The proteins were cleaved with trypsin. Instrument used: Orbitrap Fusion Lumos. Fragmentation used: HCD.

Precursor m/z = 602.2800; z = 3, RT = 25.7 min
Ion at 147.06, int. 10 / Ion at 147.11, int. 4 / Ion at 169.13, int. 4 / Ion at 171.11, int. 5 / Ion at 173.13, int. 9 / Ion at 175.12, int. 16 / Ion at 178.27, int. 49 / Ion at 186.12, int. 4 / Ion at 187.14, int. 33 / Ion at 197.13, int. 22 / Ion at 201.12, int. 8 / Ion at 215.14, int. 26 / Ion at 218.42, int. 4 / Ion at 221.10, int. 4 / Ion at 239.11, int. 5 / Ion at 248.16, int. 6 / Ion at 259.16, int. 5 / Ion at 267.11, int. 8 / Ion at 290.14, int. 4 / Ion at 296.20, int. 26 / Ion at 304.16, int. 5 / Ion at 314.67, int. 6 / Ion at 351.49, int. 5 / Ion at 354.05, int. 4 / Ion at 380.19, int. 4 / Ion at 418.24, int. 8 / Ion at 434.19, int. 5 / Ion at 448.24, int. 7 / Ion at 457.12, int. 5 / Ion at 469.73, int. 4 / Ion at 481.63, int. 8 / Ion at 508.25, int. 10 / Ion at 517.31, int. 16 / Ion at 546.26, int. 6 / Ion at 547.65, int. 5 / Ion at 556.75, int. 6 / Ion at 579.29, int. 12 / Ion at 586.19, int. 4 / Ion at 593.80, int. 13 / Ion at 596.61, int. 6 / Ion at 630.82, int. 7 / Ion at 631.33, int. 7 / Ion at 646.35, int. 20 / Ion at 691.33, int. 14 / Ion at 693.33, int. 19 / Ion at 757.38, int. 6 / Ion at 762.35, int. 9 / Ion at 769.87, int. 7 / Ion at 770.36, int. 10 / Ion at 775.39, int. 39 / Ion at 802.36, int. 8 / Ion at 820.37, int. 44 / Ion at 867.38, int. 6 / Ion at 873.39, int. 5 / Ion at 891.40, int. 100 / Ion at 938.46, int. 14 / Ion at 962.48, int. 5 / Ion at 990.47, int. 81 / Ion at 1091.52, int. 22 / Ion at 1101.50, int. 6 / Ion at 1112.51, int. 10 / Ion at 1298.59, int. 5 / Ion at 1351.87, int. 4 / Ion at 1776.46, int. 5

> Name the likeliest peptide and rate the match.
HELQANC(+71.04)YEEVKDR
Confidence in the match: probable
Runners-up: nothing close

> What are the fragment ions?
175.12 y1 | 290.14 y2 | 418.24 y3 | 517.31 y4 | 259.16 y4++ | 646.35 y5 | 775.39 y6 | 938.46 y7 | 469.73 y7++ | 1112.51 y8 | 556.75 y8++ | 769.87 y12++ | 267.11 b2 | 380.19 b3 | 508.25 b4 | 579.29 b5 | 693.33 b6 | 867.38 b7 | 434.19 b7++ | 314.67 y5-H2O++ | 757.38 y6-H2O | 239.11 a2 | 596.61 precursor-NH3+++ | 770.36 y12++ iso1